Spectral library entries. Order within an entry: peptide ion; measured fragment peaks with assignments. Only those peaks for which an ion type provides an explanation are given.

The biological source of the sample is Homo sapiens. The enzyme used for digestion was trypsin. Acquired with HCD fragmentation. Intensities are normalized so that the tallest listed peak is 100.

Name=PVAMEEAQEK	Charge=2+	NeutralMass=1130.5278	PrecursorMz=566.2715
Product m/z    Height         ion
--------------------------------------------
129.1024       5              y(1)-H2O
130.0864       4              y(1)-NH3
147.1130       5              y(1)
169.1337       100            a(2)
171.1129       2              int. VA
175.0900       3              int. AM-CO
197.1286       35             b(2)
200.1033       3              int. AQ
203.0856       3              int. AM
241.0829       2              int. EE-H2O
258.1084       4              int. QE
258.1447       7              y(2)-H2O
259.0929       4              int. EE
261.0901       3              int. ME
268.1659       22             b(3)
276.1555       5              y(2)
311.1365       2              int. EAQ-H2O
312.1197       4              int. EEA-H2O
329.1460       6              int. EAQ
330.1307       4              int. EEA
332.1282       4              int. AME
371.2122       2              a(4)
386.2037       6              y(3)-H2O
387.1875       10             y(3)-NH3
390.1331       4              int. MEE
399.2087       2              b(4)
404.2140       7              y(3)
458.1896       4              int. EEAQ
458.2253       2              y(4)-NH3
461.1701       9              int. AMEE
475.2513       15             y(4)
528.2511       3              b(5)
586.2861       3              y(5)-H2O
604.2940       12             y(5)
657.2928       2              b(6)
715.3270       3              y(6)-H2O
728.3298       2              b(7)
733.3366       16             y(6)
864.3771       21             y(7)
917.4016       2              y(8)-H2O
918.3916       4              y(8)-NH3
935.4141       58             y(8)
1034.4829      20             y(9)
Certainty: 99%

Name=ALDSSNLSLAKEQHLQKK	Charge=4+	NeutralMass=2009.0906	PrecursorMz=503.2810
Product m/z    Height         ion
--------------------------------------------
110.0719       3              imm(H)
129.1028       19             y(1)-H2O
130.0865       4              y(1)-NH3
147.0764       2              int. SS-CO
147.1131       7              y(1)
157.0614       6              int. SS-H2O
157.1339       100            a(2)
173.1288       6              int. LS-CO
175.0717       27             int. SS
183.1133       5              int. LS-H2O
185.0564       7              int. DS-H2O
185.1289       30             b(2)
200.1395       6              int. AK
201.1243       10             int. LS
202.0824       10             int. SN
203.0664       16             int. DS
228.1344       2              int. NL
229.1197       7              int. LD
257.1979       2              y(2)-H2O
275.2072       7              y(2)
289.1152       2              int. SSN
300.1560       3              b(3)
315.1674       2              int. SNL
403.2644       2              y(3)
404.1421       7              int. DSSN
437.2591       2              y(11)³⁺
516.3491       6              y(4)
519.8069       7              y(8)²⁺
541.9769       7              y(14)³⁺
555.3265       17             y(9)²⁺
570.9886       11             y(15)³⁺
609.3304       9              y(16)³⁺
609.6644       12             y(16)³⁺ M+1
611.8683       20             y(10)²⁺
646.3838       4              y(11)-H2O²⁺
646.8730       5              y(11)-NH3²⁺
653.4110       6              y(5)
655.3846       68             y(11)²⁺
702.9144       3              y(12)-H2O²⁺
711.9247       25             y(12)²⁺
760.4355       7              y(13)-NH3²⁺
768.9448       19             y(13)²⁺
781.4657       2              y(6)
803.9502       4              y(14)-NH3²⁺
812.4624       21             y(14)²⁺
855.9787       5              y(15)²⁺
892.4982       2              y(7)-H2O
910.5112       6              y(7)
913.4923       2              y(16)²⁺
1038.6008      4              y(8)
Certainty: 99%

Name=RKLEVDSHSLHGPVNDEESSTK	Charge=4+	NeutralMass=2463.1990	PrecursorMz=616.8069
Product m/z    Height         ion
--------------------------------------------
248.1610       13             y(2)
335.1950       10             y(3)
422.2238       24             y(4)
434.9027       18             b(11)³⁺
453.9099       37             b(12)³⁺
483.2614       17             b(8)²⁺
486.2631       22             b(13)³⁺
517.7694       22             b(9)-H2O²⁺
519.2805       17             b(14)³⁺
526.7785       22             b(9)²⁺
527.3307       14             b(4)
546.2548       10             y(15)³⁺
551.2676       33             y(5)
553.2550       12             y(10)²⁺
557.2962       22             b(15)³⁺
574.3160       14             b(10)-H2O²⁺
575.2657       23             y(16)³⁺
581.7664       15             y(11)²⁺
583.3218       15             b(10)²⁺
595.6422       25             b(16)³⁺
612.5472       55             precursor-NH3⁴⁺
612.8018       39             precursor-NH3⁴⁺ M+1
643.3337       15             b(11)-NH3²⁺
651.8508       34             b(11)²⁺
680.3693       70             b(12)²⁺
741.4263       92             b(6)
750.3579       17             y(14)²⁺
795.3375       48             y(7)
828.4640       7              b(7)
892.3630       7              y(8)-NH3
892.9539       7              b(16)²⁺
909.3789       100            y(8)
1008.4498      32             y(9)
1105.5044      16             y(10)
1137.6351      7              a(10)
1162.5237      17             y(11)
1165.6345      19             b(10)
Certainty: 99%

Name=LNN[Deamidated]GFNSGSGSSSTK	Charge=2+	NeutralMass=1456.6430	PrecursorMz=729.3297
Product m/z    Height         ion
--------------------------------------------
120.0813       32             imm(F)
129.1033       11             y(1)-H2O
147.1131       10             y(1)
200.1398       7              a(2)
211.1082       13             b(2)-NH3
228.1343       37             b(2)
248.1601       9              y(2)
287.1003       9              int. NN[Deamidated]G
320.1231       7              int. N[Deamidated]GF
335.1936       10             y(3)
406.1725       8              int. GFNS
566.2736       33             y(6)
653.3116       15             y(7)
672.7859       31             y(14)²⁺
710.3367       57             y(8)
720.3334       11             precursor-H2O²⁺
720.8148       15             precursor-NH3²⁺
797.3644       100            y(9)
911.4071       78             y(10)
1058.4781      12             y(11)
1059.4723      14             y(11) M+1
1115.4922      35             y(12)
1230.5126      68             y(13)
Certainty: 99%